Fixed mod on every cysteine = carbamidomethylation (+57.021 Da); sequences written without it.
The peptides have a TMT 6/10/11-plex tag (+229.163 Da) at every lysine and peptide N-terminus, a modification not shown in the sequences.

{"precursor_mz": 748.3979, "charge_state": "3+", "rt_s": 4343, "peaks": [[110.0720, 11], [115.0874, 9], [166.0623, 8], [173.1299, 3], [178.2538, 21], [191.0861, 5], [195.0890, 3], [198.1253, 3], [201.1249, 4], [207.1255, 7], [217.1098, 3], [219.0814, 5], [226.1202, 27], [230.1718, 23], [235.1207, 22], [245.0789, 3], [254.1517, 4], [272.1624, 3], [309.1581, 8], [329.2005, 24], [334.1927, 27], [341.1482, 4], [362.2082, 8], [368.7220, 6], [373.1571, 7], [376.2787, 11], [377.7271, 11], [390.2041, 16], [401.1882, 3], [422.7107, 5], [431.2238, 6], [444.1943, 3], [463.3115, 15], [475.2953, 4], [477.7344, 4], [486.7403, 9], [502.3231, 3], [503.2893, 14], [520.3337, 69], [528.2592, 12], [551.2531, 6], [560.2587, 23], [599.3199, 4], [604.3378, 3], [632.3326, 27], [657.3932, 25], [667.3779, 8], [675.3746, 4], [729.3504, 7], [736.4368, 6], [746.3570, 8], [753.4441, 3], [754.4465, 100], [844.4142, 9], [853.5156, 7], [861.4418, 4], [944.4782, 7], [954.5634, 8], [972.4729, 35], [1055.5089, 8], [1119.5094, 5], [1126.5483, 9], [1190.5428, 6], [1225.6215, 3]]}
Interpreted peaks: [(376.28, "y1 +K"), (463.31, "y2 +S"), (520.33, "y3 +G"), (657.39, "y4 +H"), (329.20, "y4++"), (754.45, "y5 +P"), (377.73, "y5++"), (853.52, "y6 +V"), (954.56, "y7 +T"), (390.20, "b1 +C"), (503.29, "b2 +I"), (632.33, "b3 +E"), (844.41, "b5 +DP"), (972.47, "b6 +Q"), (1119.51, "b7 +M[Oxidation]"), (1190.54, "b8 +A"), (502.32, "y3-H2O"), (736.44, "y5-H2O"), (368.72, "y5-H2O++"), (729.35, "b4-H2O"), (1055.51, "b7-CH4SO"), (1126.55, "b8-CH4SO"), (1225.62, "b9-CH4SO"), (362.21, "a1"), (475.30, "a2"), (604.34, "a3"), (944.48, "a6"), (173.13, "internal-VT-CO"), (191.09, "internal-M[Oxidation]A-CO"), (195.09, "internal-HG"), (198.13, "internal-PQ-CO"), (201.12, "internal-VT"), (207.13, "internal-PH-CO"), (219.08, "internal-M[Oxidation]A"), (226.12, "internal-PQ"), (235.12, "internal-PH"), (245.08, "internal-ED"), (254.15, "internal-AVT-H2O"), (272.16, "internal-AVT"), (334.19, "internal-VPH"), (341.15, "internal-DPQ"), (373.16, "internal-PQM[Oxidation]"), (444.19, "internal-PQM[Oxidation]A"), (110.07, "H immonium"), (230.17, "cleaved tag")]
Proposed sequence: CIEDPQM[Oxidation]AVTVPHGSK
Confidence: 99%
Competing matches: none
Modified residues: oxidation on M7
Mass error: +10.1 ppm
Backbone bonds with an ion: 14 of 15
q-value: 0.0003
Protein match: Methyltransferase type 12 (Dhaf_4464, B8FVR5)
Peptide ends: one end was not made by the enzyme
Order not fixed by the main ion series: D4-P5

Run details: The sample is from Desulfitobacterium hafniense DCB-2. Protein digestion was performed with trypsin. Mass spectrometer Orbitrap Fusion Lumos, fragmentation HCD.